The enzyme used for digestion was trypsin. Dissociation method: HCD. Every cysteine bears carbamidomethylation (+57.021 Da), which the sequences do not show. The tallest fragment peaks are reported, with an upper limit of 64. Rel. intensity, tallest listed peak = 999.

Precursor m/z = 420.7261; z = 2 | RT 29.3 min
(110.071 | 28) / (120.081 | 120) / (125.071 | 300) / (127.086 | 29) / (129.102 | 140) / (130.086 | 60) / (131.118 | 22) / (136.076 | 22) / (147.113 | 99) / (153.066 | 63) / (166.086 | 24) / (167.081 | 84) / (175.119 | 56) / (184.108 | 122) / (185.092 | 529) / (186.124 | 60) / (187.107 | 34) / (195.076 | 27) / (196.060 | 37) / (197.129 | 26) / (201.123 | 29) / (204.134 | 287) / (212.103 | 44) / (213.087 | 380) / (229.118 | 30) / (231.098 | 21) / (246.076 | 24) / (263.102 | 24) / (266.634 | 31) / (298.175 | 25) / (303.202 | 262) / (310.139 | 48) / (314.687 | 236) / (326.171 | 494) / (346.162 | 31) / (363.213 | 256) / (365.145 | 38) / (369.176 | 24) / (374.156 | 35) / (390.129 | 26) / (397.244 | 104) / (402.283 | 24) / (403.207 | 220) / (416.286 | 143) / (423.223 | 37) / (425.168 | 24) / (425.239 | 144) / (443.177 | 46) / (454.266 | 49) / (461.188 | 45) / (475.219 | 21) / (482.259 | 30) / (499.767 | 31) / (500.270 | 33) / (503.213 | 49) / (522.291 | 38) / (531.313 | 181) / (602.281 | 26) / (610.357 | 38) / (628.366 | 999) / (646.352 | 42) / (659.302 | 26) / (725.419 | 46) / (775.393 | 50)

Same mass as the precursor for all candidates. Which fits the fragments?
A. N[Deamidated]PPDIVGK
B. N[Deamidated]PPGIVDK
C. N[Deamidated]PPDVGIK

It's A: N[Deamidated]PPDIVGK. b and y ions with a match: 12 for A, 8 for B and 10 for C.

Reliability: high
Ions assigned: 628.366 y6; 185.092 a2; 326.171 internal PDI; 213.087 b2; 204.134 y2; 303.202 y3; 363.213 y7²⁺; 314.687 y6²⁺; 531.313 y5; 425.239 internal PDIV; 416.286 y4; 129.102 y1-H2O; 147.113 y1; 130.086 y1-NH3; 186.124 y2-H2O; 310.139 b3; 725.419 y7; 610.357 y6-H2O; 522.291 internal PPDIV; 196.060 b2-NH3; 423.223 internal PPDI; 187.107 y2-NH3; 482.259 internal PDIVG; 229.118 internal DI; 201.123 internal DI-CO; 195.076 b2-H2O; 425.168 b4